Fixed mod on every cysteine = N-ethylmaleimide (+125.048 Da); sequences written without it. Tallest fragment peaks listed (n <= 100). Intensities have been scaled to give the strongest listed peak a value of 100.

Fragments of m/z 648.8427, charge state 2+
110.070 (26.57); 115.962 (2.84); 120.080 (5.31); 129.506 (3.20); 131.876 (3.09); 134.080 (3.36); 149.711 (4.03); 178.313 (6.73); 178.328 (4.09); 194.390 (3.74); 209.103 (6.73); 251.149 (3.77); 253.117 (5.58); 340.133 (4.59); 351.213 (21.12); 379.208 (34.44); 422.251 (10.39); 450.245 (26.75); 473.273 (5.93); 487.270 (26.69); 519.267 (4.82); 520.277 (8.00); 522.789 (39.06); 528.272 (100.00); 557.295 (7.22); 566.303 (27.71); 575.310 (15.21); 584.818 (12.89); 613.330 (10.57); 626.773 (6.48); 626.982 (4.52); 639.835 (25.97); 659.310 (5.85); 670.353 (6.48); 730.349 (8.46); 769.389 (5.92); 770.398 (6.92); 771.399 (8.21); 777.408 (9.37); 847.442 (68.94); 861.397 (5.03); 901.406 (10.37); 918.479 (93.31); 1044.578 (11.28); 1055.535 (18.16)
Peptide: AGLHAGNRPVASF
Est. probability: 0.99
PTMs: none; Theoretical neutral mass: 1295.6735 Da; Cleavages seen: 9 of 12; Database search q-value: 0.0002; Observed mass: 1295.671 Da; Cleavage: one end was not made by the enzyme; Order not fixed by the main ion series: G6-R8, P9-V10
Assigned peaks:
* 110.070 = imm. H
* 120.080 = imm. F
* 209.103 = HA internal
* 251.149 = LH internal
* 253.117 = y2
* 351.213 = a4
* 379.208 = b4
* 422.251 = a5
* 450.245 = b5
* 487.270 = b10(2+)
* 519.267 = y10-18(2+)
* 520.277 = y5
* 522.789 = b11(2+)
* 528.272 = y10(2+)
* 557.295 = b12-18(2+)
* 566.303 = b12(2+)
* 584.818 = y11(2+)
* 613.330 = y12(2+)
* 639.835 = precursor-18(2+)
* 777.408 = b8
* 847.442 = y8
* 918.479 = y9
* 1044.578 = b11
* 1055.535 = y10

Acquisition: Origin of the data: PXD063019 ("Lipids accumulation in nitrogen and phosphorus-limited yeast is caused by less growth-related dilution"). The study covers Yarrowia lipolytica and Rhodotorula toruloides. Cryomilled cells lysed in SDS, reduced, NEM-alkylated, methanol-chloroform precipitated, UPS2 spiked, LysC/trypsin digested, medium-pH reverse-phase fractionated into 24 fractions; label-free DDA on nLC-1200 with Orbitrap Fusion Lumos, 90-min gradient. Conditions of this sample: strain: IFO0880; material: cells; method: label-free data-dependent acquisition, Orbitrap Fusion Lumos. The enzyme used for digestion was trypsin. Peptides were fragmented with HCD.